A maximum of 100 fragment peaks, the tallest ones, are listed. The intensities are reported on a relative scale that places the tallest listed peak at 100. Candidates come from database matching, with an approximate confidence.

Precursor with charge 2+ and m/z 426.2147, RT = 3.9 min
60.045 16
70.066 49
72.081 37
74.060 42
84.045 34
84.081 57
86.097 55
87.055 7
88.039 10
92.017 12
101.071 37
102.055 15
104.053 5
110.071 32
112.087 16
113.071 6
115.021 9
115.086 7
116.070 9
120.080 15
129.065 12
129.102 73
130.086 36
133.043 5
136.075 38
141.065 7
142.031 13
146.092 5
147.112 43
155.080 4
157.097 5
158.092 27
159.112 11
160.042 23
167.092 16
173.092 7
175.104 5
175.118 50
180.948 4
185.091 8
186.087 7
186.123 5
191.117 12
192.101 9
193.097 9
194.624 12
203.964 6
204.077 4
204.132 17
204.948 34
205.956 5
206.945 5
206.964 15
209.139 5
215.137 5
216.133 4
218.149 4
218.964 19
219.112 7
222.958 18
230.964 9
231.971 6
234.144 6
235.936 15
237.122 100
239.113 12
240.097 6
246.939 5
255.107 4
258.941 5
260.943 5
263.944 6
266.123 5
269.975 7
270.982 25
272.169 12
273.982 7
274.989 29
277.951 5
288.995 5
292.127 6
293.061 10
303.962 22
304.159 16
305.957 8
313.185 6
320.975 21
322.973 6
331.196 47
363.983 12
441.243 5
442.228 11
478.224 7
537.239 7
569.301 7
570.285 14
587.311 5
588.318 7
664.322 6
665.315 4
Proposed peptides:
1. TYQQPSK: 50%
Matched peaks: immonium S 60.045 | immonium P 70.066 | a1+ 74.060 | immonium Q-NH3 84.045 | immonium K-NH3 84.081 | immonium Q 101.071 | y1-H2O+ 129.102 | y1-NH3+ 130.086 | immonium Y 136.075 | y1+ 147.112 | y2-H2O+ 216.133 | y2+ 234.144 | a2+ 237.122 | y3-H2O+ 313.185 | y3+ 331.196 | y4-H2O+ 441.243 | y4-NH3+ 442.228 | y5-H2O+ 569.301 | y5-NH3+ 570.285 | y5+ 587.311

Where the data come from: Species of origin: Nitrospira moscoviensis. Recorded for this sample: run type: fraction series; strain: M-1; genome: NZ_CP011801.1; material: cells; medium: NOB mineral salts medium with nitrite; setting: membrane bioreactor, steady state; extract: soluble protein fraction, high pH reversed-phase fractionated; fraction: high pH fraction 1. Digestion of the proteins employed trypsin. Acquired on Q Exactive.